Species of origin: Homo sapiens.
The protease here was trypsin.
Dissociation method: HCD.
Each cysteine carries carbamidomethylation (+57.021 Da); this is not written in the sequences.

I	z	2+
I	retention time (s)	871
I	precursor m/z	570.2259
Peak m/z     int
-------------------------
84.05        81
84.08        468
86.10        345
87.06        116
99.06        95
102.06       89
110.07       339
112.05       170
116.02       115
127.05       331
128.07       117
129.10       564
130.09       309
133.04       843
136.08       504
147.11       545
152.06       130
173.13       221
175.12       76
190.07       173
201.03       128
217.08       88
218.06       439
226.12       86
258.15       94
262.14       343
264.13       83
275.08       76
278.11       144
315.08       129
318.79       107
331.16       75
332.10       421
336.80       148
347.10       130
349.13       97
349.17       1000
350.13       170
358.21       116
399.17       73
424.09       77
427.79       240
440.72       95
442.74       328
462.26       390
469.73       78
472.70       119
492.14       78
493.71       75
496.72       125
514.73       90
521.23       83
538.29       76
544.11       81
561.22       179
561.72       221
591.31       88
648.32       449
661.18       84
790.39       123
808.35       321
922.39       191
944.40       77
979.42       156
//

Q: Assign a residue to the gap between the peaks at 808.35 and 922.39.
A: The separation is 114.04, consistent with asparagine (N) at residue mass 114.04.

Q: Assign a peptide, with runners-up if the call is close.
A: CGNCGEISDK, 0.99

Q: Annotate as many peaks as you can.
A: 147.11 = y1; 262.14 = y2; 349.17 = y3; 462.26 = y4; 591.31 = y5; 648.32 = y6; 808.35 = y7; 922.39 = y8; 979.42 = y9; 218.06 = b2; 332.10 = b3; 492.14 = b4; 129.10 = y1-H2O; 130.09 = y1-NH3; 331.16 = y3-H2O; 315.08 = b3-NH3; 661.18 = b6-NH3; 133.04 = a1; 190.07 = a2; 561.22 = precursor-H2O++; 561.72 = precursor-NH3++; 275.08 = internal NC; 347.10 = internal CGE; 84.05 = imm(E-H2O); 84.08 = imm(K-NH3); 86.10 = imm(L/I); 87.06 = imm(N); 102.06 = imm(E)

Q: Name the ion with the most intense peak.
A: The peak at m/z 349.17 comes from y3, that is, the last 3 residues (SDK), charge 1+.

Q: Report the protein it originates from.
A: CXXC motif containing zinc binding protein (CZIB, Q9NWV4), residues 33 to 42.

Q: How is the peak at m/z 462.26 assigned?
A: The ion at m/z 462.26 is y4, corresponding to the last 4 residues (ISDK), charge 1+.